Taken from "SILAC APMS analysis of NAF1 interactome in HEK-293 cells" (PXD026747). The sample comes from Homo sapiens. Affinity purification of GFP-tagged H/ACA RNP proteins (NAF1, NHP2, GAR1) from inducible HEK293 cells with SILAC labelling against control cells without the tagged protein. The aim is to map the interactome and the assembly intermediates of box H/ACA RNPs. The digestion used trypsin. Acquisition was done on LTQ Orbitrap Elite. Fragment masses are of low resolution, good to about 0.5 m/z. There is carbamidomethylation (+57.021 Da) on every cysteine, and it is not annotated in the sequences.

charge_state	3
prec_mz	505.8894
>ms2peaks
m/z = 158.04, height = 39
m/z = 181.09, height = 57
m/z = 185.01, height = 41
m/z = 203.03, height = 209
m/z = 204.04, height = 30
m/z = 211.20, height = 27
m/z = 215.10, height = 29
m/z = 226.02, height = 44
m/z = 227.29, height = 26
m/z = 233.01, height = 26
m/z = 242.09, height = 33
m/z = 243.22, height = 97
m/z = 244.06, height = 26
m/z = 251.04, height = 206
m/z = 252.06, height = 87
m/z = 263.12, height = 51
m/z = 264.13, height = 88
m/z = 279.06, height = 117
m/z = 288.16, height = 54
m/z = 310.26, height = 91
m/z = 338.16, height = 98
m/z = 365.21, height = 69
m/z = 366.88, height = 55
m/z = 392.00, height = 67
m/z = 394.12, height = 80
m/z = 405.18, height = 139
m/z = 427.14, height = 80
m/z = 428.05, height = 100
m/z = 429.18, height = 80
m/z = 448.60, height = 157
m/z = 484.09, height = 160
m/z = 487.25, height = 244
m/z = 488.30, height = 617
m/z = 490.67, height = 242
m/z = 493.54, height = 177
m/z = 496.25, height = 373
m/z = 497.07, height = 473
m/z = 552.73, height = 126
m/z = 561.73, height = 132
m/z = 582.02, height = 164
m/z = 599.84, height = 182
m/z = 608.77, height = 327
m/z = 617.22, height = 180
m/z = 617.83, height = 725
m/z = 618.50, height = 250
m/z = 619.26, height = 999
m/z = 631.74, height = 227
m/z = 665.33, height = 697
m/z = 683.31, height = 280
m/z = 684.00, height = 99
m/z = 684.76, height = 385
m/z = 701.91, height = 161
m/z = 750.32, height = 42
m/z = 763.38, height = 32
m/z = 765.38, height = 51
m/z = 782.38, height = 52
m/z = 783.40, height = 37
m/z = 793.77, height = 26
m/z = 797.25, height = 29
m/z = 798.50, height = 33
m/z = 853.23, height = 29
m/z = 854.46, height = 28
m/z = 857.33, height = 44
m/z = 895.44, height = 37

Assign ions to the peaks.
- 251.04: a2 or y4 2+
- 279.06: b2
- 394.12: b3
- 561.73: y9 2+
- 619.26: y10 2+
- 683.31: b11 2+
- 684.76: y11 2+
- 857.33: y7

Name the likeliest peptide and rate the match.
FMDQHPEMDFSK[Label:2H(4)]
Confidence: 98%